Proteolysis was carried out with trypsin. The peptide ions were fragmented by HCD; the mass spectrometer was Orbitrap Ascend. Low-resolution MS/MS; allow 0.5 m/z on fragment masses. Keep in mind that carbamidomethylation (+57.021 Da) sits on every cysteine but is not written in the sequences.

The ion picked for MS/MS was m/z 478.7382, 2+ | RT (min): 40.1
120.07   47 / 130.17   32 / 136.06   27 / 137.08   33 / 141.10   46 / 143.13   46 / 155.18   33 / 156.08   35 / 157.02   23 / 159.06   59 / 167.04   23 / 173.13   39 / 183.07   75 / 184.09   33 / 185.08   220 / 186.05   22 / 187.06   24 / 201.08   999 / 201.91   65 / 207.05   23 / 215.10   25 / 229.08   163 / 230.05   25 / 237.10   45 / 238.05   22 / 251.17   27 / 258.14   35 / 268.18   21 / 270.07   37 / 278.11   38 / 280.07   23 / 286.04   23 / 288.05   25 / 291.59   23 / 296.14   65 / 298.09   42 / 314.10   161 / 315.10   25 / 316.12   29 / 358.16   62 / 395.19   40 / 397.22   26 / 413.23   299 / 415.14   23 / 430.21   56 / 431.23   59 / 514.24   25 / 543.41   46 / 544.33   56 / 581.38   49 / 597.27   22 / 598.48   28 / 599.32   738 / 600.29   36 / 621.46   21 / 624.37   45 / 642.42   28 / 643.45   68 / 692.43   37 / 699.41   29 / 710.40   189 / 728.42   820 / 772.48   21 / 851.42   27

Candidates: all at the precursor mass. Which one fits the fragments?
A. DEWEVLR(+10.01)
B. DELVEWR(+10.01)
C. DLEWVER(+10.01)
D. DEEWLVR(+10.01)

Option: C; peptide: DLEWVER(+10.01). Matched b and y ions: 5 for A, 4 for B, 10 for C and 3 for D.

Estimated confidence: near certain, 99%
Fragment annotation: 185.08 [y1], 314.10 [y2], 413.23 [y3], 599.32 [y4], 728.42 [y5], 229.08 [b2], 358.16 [b3], 544.33 [b4], 643.45 [b5], 772.48 [b6], 296.14 [y2-H2O], 395.19 [y3-H2O], 581.38 [y4-H2O], 710.40 [y5-H2O], 201.08 [a2], 159.06 [imm. W], 600.29 [y4 iso1]